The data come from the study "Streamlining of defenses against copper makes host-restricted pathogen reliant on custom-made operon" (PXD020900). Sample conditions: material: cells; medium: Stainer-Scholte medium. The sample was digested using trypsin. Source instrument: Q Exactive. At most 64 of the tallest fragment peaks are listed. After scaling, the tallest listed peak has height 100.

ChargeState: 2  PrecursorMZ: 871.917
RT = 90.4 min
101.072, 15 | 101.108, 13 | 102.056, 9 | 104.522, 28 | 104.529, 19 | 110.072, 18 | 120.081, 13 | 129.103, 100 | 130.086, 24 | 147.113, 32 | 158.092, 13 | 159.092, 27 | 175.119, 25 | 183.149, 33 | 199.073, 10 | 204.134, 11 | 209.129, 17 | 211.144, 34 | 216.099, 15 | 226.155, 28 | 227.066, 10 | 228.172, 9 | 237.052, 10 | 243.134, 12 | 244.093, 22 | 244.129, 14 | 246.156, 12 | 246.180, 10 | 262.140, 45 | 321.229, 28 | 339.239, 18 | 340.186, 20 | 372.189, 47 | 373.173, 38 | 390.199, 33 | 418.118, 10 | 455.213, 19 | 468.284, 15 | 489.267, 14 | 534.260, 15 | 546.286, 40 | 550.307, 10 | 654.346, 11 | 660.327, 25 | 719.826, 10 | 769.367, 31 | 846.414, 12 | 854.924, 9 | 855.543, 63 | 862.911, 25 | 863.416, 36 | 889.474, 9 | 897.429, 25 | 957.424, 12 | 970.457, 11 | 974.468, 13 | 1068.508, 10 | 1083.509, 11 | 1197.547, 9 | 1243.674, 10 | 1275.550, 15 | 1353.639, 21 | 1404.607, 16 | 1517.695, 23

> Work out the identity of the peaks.
y1 +K at 147.113; y2 +D at 262.140; y3 +Q at 390.199; y4 +V at 489.267; y5 +G at 546.286; y6 +N at 660.327; y7 +W at 846.414; y8 +Q at 974.468; y11 +DAD at 1275.550; y12 +E at 1404.607; y13 +L at 1517.695; b2 +KP at 226.155; b3 +L at 339.239; b4 +E at 468.284; b6 +DA at 654.346; b7 +D at 769.367; b8 +Q at 897.429; b9 +W at 1083.509; b10 +N at 1197.547; b12 +GV at 1353.639; y1-18 at 129.103; y1-17 at 130.086; y2-18 at 244.129; y3-18 at 372.189; y3-17 at 373.173; b2-17 at 209.129; b3-18 at 321.229; a1 at 101.108; p-18^2 at 862.911; p-17^2 at 863.416; internal PL-28 at 183.149; internal PL at 211.144; internal DQ-28 at 216.099; internal LE at 243.134; internal DQ at 244.093; internal PLE at 340.186; internal PLED at 455.213; Q immonium at 101.072; E immonium at 102.056; W immonium at 159.092

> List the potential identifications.
KPLEDADQWNGVQDK
Probability correct: 99%

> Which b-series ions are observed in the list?
b2, b3, b4, b6, b7, b8, b9, b10 and b12.

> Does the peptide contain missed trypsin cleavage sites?
None present.